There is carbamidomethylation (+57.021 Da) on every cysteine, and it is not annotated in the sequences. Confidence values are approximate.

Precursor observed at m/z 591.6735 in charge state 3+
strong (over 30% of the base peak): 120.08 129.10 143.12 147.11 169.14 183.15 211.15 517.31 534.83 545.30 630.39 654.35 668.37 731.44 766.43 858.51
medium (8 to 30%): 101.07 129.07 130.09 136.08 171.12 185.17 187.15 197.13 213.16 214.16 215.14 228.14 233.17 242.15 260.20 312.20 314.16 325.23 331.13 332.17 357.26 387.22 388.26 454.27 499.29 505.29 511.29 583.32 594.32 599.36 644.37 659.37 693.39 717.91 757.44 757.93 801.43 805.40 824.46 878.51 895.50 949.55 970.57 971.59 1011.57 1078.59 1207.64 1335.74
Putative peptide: AGIPVKEEAFTLEQLK [secure]
Theoretical neutral mass: 1771.9720 Da
Error: +15.0 ppm
Intensity explained: 69%
Backbone bonds with an ion: 14 of 15
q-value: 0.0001
Observed mass: 1771.999 Da
Matched peaks: a2 = 101.07; Imm-F = 120.08; b2 = 129.07; y1-H2O = 129.10; y1-NH3 = 130.09; int. GI-CO = 143.12; y1 = 147.11; int. PV-CO = 169.14; int. GI = 171.12; int. IP-CO = 183.15; int. TL-CO = 187.15; int. PV = 197.13; int. IP = 211.15; a3 = 214.16; int. TL = 215.14; b3 = 242.15; y2 = 260.20; int. PVK = 325.23; y3 = 388.26; int. PVKE = 454.27; y4-H2O = 499.29; y13(3+) = 511.29; y4 = 517.31; int. PVKEE = 583.32; y5 = 630.39; int. PVKEEA = 654.35; y11-H2O(2+) = 659.37; y11(2+) = 668.37; y12(2+) = 717.91; y6 = 731.44; y13(2+) = 766.43; b8 = 824.46; y7 = 878.51; b9 = 895.50; y8 = 949.55; y9 = 1078.59; y10 = 1207.64; y11 = 1335.74

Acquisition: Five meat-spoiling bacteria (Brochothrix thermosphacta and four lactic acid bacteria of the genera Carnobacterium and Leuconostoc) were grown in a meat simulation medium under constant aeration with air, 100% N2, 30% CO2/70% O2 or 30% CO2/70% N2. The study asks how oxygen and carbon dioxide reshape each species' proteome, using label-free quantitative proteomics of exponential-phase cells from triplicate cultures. The sample: material: bacterial cells; medium: meat simulation medium; time: exponential growth phase. Protease for the digest: trypsin. Which instrument and fragmentation? Q Exactive HF-X and HCD.